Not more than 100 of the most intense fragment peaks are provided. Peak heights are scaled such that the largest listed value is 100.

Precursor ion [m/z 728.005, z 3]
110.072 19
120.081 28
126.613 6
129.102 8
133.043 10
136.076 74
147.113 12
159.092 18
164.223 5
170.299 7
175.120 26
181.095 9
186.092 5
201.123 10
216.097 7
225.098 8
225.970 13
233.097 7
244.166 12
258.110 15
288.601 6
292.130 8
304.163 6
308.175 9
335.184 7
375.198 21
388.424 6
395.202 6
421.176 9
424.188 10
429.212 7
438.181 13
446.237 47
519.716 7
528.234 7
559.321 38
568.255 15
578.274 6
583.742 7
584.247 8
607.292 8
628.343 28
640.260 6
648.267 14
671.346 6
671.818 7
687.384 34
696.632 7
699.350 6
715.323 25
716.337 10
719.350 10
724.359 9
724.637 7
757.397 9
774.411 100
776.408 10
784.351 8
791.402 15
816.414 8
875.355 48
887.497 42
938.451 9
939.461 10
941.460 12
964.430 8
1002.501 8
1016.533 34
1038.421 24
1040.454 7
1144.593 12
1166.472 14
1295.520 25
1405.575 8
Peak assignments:
110.072: imm(H)
120.081: imm(F)
133.043: imm(C(cam))
136.076: imm(Y)
175.120: y1
201.123: internal-LS
216.097: internal-SQ
258.110: internal-QE
292.130: internal-YQ
304.163: y2
308.175: b3
335.184: y6-H2O 2+
375.198: y3
421.176: internal-YQE
429.212: y4-NH3
438.181: b7 2+
446.237: y4
519.716: b8 2+
559.321: y5
568.255: b5
583.742: b9 2+
584.247: b9 2+ 13C
648.267: b10 2+
687.384: y6
715.323: b6
774.411: y7
875.355: b7
887.497: y8
1016.533: y9
1038.421: b8
1144.593: y10
1166.472: b9
1295.520: b10
Proposed peptide: VAHMEFC[+57.0215]YQELSQLAAER
ID confidence: 0.99
Modified residues: carbamidomethylation on C7
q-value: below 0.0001
Residues the ladder does not order: V1-H3, M4-E5

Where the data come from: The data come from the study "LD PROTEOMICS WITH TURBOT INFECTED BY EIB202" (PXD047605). The sample was sourced from Scophthalmus maximus. Sample conditions: material: liver lipid droplets; time: 48 hours post-injection; treatment: PBS injection (control). Digestion of the proteins employed trypsin. The peptide ions were fragmented by HCD; the mass spectrometer was Q Exactive HF.